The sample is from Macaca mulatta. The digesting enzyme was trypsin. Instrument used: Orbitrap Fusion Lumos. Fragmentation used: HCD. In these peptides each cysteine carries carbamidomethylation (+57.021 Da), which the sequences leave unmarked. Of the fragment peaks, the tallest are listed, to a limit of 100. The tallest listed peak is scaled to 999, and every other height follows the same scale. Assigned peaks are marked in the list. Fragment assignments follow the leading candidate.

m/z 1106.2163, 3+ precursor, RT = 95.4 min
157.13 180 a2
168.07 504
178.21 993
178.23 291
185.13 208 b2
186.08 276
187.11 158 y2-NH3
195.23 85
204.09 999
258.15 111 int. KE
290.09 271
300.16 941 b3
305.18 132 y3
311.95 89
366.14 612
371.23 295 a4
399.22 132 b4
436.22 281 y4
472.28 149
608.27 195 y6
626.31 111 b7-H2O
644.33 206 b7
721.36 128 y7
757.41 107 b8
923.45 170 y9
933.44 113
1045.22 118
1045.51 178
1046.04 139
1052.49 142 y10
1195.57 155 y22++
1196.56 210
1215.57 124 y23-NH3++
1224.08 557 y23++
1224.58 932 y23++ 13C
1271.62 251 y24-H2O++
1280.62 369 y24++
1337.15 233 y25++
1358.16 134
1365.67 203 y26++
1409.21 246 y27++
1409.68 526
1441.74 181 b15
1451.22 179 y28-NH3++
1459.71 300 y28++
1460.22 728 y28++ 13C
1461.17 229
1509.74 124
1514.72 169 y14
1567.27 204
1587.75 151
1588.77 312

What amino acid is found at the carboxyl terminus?
K, lysine.

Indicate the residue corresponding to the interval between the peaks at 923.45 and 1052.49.
Taking the difference yields 129.04, in agreement with glutamate (E), residue mass 129.04.

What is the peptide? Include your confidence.
IADVTSGLIGGEDGRVYVYNGKETTLGDMTGK, 99%

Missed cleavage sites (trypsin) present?
After R15 and K22; 2 in total.

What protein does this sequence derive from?
Phosphatidylinositol-glycan-specific phospholipase D (EGK_21153, G8F1B1), residues 753 to 784; the same sequence is also encoded elsewhere (other genes: 1).

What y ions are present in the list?
y3, y4, y6, y7, y9, y10, y14, y22, y23, y24, y25, y26, y27 and y28.

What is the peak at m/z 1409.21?
The peak at m/z 1409.21 belongs to y27++, i.e. the last 27 residues (SGLIGGEDGRVYVYNGKETTLGDMTGK), charge 2+.